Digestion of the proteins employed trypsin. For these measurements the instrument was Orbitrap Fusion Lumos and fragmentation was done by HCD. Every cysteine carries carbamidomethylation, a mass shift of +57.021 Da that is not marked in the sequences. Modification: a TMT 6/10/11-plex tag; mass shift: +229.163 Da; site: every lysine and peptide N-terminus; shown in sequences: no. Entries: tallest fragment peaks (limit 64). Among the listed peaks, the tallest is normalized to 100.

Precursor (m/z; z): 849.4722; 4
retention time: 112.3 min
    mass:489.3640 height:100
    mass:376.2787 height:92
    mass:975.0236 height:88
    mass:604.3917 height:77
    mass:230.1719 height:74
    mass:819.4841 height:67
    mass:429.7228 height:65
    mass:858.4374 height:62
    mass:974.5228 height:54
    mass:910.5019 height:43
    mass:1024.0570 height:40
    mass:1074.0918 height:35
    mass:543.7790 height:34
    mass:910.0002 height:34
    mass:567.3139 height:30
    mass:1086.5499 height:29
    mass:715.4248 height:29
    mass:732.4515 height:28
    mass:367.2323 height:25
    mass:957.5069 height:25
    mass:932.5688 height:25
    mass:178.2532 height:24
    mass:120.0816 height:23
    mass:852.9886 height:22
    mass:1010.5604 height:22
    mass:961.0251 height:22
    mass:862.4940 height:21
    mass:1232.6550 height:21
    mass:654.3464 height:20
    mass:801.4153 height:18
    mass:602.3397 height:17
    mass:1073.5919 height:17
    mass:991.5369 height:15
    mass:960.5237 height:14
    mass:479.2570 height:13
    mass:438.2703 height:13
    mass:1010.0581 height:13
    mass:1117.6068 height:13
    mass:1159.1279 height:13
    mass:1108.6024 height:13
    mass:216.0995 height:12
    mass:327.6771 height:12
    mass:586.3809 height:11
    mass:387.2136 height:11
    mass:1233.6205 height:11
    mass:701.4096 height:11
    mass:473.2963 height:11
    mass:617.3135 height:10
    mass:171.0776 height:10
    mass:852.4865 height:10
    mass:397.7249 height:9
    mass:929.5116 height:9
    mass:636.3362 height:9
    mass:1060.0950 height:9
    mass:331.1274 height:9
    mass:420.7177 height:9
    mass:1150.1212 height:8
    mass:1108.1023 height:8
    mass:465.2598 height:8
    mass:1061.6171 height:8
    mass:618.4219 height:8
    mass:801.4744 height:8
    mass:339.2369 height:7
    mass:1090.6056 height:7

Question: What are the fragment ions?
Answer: 376.28 is y1 +K, 489.36 is y2 +L, 604.39 is y3 +D, 732.45 is y4 +Q, 819.48 is y5 +S, 932.57 is y6 +L, 1061.62 is y7 +E, 367.23 is b1 +H, 438.27 is b2 +A, 567.31 is b3 +E, 654.35 is b4 +S, 327.68 is b4^2+, 801.42 is b5 +F, 858.44 is b6 +G, 429.72 is b6^2+, 957.51 is b7 +V, 479.26 is b7^2+, 1086.55 is b8 +E, 543.78 is b8^2+, 1233.62 is b9 +F, 617.31 is b9^2+, 852.49 is b11^2+ +LK, 910.00 is b12^2+ +D, 974.52 is b13^2+ +E, 1024.06 is b14^2+ +V, 1073.59 is b15^2+ +V, 586.38 is y3-18, 715.42 is y4-17, 801.47 is y5-18, 636.34 is b4-18, 420.72 is b6-18^2+, 1108.10 is b16-18^2+, 1108.60 is b16-17^2+, 1159.13 is b17-17^2+, 339.24 is a1, 929.51 is a7, 216.10 is internal-SQ, 331.13 is internal-SQD, 473.30 is internal-KD, 602.34 is internal-KDE, 618.42 is internal-FLK, 701.41 is internal-KDEV, 120.08 is F immonium, 230.17 is intact tag, 910.50 is b12^2+ iso1, 975.02 is b13^2+ iso1, 1074.09 is b15^2+ iso1

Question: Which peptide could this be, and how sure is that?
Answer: HAESFGVEFLKDEVVSTELSQDLK, probability 99%

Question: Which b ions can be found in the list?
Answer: b1, b2, b3, b4, b5, b6, b7, b8, b9, b11, b12, b13, b14 and b15.